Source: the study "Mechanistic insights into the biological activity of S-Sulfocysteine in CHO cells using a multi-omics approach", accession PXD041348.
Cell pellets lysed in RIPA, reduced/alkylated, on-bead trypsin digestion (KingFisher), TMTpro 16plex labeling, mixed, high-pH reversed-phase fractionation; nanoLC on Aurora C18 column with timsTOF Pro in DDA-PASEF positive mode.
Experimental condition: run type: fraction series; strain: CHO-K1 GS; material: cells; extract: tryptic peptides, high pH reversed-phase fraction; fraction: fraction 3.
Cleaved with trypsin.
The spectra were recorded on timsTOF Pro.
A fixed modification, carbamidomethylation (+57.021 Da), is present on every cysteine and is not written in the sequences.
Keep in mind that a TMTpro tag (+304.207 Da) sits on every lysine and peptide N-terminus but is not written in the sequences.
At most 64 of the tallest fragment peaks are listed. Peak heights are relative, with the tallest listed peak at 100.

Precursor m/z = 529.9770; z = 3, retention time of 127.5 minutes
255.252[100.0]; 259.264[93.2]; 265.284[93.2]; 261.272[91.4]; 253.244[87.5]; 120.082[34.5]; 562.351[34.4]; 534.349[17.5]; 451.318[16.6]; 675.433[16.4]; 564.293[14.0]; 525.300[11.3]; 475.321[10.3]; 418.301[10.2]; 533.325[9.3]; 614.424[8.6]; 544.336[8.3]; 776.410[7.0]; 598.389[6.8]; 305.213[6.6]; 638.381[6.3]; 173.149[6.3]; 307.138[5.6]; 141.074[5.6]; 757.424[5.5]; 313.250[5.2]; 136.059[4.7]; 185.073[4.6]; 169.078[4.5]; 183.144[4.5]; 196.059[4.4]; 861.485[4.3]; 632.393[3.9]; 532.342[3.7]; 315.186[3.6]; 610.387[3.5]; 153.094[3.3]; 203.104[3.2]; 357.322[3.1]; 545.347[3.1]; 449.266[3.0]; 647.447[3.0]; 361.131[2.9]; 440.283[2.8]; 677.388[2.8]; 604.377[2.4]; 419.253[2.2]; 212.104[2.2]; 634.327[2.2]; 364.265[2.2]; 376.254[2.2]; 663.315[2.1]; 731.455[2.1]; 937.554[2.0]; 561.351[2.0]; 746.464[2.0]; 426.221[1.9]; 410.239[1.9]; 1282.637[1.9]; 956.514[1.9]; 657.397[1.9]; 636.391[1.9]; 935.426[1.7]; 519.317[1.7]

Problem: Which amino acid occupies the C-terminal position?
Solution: Residue: lysine (K).

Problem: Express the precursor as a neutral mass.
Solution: (m/z − 1.00728) × 3 = 1586.909 Da.

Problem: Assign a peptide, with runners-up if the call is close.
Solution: LGSLADEFK
Certainty: 99%

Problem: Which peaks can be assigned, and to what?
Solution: imm F (120.082); tag ion (305.213); b1 (418.301); y1 (451.318); b2 (475.321); a3 (534.349); b3-H2O (544.336); b3 (562.351); y2 (598.389); b4 (675.433); b5 (746.464); b6 (861.485)

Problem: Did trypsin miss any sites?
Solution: Count: 0.

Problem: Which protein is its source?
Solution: X-ray repair cross-complementing protein 6 (Xrcc6, A0A9J7FI19), residues 516 to 524; the same sequence is also encoded elsewhere (other genes: 3).

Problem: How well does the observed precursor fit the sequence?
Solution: The calculated m/z is 529.9794, so the error is -4.6 ppm.